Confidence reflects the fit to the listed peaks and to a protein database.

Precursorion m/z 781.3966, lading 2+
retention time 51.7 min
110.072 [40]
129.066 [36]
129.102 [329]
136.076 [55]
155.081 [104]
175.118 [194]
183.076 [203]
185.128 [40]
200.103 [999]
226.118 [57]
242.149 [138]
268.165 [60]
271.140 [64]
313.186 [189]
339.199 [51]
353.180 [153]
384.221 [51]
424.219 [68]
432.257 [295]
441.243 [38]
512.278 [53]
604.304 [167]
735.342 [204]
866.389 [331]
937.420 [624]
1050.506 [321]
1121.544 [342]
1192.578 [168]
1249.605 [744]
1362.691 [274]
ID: AQIGAALAMMGDKER
Confidence in the match: confident, 99%
Modifications: none | Calculated monoisotopic mass: 1560.7752 Da | Share of listed intensity explained: 87% | Bonds covered: 11 of 14 | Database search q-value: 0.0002 | Neutral mass: 1560.779 Da | Order taken from the database: A1-Q2, G11-D12, K13-E14
Fragment matches: b_2 = 200.103, y_12 = 1249.605, y_8 = 937.420, y_10 = 1121.544, y_7 = 866.389, y_9 = 1050.506, y_3 = 432.257, y_13 = 1362.691, y_6 = 735.342, b_2-NH3 = 183.076, y_1 = 175.118, b_3 = 313.186, y_11 = 1192.578, y_5 = 604.304, b_4-NH3 = 353.180, int QI = 242.149, b_5-NH3 = 424.219, b_6 = 512.278, int AL = 185.128, b_5 = 441.243, int GA = 129.066

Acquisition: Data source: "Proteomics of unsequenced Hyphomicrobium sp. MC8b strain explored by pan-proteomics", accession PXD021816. Species of origin: Hyphomicrobium sp. MC8b. Conditions of this sample: strain: MC8b; material: cells; medium: mineral minimal medium; time: exponential phase; genome: PRJEB40967. Proteolysis was carried out with trypsin. These spectra were measured on Q Exactive HF.